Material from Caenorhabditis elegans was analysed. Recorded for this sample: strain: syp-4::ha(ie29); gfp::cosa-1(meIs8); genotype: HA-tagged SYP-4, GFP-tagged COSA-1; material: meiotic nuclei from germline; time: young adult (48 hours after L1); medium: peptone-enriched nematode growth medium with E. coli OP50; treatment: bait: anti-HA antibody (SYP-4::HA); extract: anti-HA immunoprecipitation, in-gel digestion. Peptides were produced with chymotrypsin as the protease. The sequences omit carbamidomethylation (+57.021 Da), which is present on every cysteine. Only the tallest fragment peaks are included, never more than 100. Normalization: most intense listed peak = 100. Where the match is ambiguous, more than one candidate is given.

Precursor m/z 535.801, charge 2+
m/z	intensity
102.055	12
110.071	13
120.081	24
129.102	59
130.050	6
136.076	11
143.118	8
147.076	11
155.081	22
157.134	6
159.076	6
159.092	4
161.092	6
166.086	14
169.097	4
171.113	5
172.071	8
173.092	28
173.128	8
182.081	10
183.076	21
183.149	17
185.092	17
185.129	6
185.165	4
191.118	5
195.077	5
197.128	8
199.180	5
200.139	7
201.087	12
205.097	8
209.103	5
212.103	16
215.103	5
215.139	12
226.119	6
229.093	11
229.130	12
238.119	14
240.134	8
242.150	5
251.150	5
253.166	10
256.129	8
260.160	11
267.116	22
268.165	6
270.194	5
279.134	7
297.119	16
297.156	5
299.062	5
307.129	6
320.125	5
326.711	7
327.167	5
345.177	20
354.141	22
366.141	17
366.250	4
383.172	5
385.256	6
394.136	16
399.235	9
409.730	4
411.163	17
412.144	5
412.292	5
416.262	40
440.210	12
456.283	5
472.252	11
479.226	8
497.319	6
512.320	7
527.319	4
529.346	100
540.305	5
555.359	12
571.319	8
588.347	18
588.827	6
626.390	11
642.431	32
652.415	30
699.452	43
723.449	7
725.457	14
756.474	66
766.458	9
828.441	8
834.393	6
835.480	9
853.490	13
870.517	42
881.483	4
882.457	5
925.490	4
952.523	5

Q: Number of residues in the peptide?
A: A total of 10 residues.

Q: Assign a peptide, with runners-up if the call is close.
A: EANGGIIRLQ
P(correct): 0.99

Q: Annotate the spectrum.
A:
- y(4), 529.346
- y(7), 756.474
- y(6), 699.452
- y(8), 870.517
- y(3), 416.262
- y(5), 642.431
- a(2), 173.092
- b(4)-H2O, 354.141
- b(2)-H2O, 183.076
- b(5)-H2O, 411.163
- b(3)-H2O, 297.119
- y(8)-NH3, 853.490
- a(1), 102.055
- b(2), 201.087
- y(2), 260.160
- int. NGG, 229.093
- y(1), 147.076
- y(3)-NH3, 399.235
- int. NG, 172.071
- int. GI-CO, 143.118
- y(4)-NH3, 512.320
- y(1)-NH3, 130.050
- int. GI, 171.113
- y(2)-H2O, 242.150
- int. IR, 270.194
- b(5)-NH3, 412.144

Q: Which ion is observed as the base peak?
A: What appears at m/z 529.346 is y(4), namely the last 4 residues (IRLQ), charge 1+.

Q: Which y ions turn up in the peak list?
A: y1, y2, y3, y4, y5, y6, y7 and y8.